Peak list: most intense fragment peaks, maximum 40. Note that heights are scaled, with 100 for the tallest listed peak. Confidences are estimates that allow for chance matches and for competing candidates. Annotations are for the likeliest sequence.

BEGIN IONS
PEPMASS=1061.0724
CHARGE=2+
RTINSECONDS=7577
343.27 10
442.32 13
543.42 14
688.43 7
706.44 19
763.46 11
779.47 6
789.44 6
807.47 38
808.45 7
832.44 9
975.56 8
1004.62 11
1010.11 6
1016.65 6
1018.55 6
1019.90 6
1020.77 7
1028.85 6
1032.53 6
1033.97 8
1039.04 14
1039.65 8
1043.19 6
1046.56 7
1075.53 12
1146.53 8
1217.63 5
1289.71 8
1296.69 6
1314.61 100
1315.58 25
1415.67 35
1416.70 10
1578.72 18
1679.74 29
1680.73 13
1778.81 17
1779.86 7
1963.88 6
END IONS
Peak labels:
b(1): 343.27
b(2): 442.32
b(3): 543.42
b(4)-H2O: 688.43
b(4): 706.44
a(5): 779.47
b(5)-H2O: 789.44
b(5): 807.47
b(5)+i: 808.45
y(7): 832.44
b(7): 975.56
b(8): 1046.56
y(10): 1075.53
y(11): 1146.53
y(12): 1217.63
b(11): 1289.71
y(13)-H2O: 1296.69
y(13): 1314.61
y(13)+i: 1315.58
y(14): 1415.67
y(14)+i: 1416.70
y(15): 1578.72
y(16): 1679.74
y(16)+i: 1680.73
y(17): 1778.81
y(17)+i: 1779.86
Putative peptide: (tmt)-LVTYTPAAGGETQEVTVR (near certain)
Chemical formula: C90[13C]4H154N23[15N]O31 | Source protein: Collagen alpha-1(XII) chain (Col12a1, Q60847) | Position in protein: 845-862 | Protein's organism: Mus musculus

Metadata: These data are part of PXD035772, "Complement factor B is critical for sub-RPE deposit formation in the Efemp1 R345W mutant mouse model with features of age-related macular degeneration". The sample was taken from Mus musculus. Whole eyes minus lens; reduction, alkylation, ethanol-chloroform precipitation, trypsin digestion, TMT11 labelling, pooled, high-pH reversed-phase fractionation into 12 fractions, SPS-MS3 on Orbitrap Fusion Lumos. Proteins were proteolysed with trypsin. Fragmentation: CID; instrument: Orbitrap Fusion Lumos. Low-resolution MS/MS; allow 0.5 m/z on fragment masses.